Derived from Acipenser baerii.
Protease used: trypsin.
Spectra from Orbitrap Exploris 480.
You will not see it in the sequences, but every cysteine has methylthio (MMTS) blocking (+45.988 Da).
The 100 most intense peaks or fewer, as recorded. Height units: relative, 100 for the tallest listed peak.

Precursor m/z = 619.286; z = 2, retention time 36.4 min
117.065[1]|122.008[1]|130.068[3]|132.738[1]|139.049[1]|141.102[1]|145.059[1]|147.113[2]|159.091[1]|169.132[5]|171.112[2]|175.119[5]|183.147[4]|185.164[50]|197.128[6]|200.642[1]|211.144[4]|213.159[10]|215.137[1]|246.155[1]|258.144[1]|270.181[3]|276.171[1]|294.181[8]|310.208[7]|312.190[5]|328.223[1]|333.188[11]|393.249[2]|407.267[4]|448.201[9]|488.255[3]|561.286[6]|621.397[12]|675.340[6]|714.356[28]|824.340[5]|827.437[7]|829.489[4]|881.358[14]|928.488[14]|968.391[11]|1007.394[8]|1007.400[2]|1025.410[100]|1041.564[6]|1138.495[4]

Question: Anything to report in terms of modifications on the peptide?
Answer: No modifications to list.

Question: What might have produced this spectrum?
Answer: VIGSGCNLDSAR 99%

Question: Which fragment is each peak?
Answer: 117.07 GS-CO internal, 145.06 GS internal, 171.11 IG internal, 175.12 y1+, 185.16 a2+, 213.16 b2+, 246.16 y2+, 258.14 IGS internal, 270.18 b3+, 333.19 y3+, 675.34 y6+, 824.34 y7+, 881.36 y8+, 968.39 y9+, 1007.40 y10-H2O+, 1025.41 y10+, 1138.50 y11+

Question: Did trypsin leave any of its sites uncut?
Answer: No missed sites.

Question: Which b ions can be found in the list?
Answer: b2 and b3.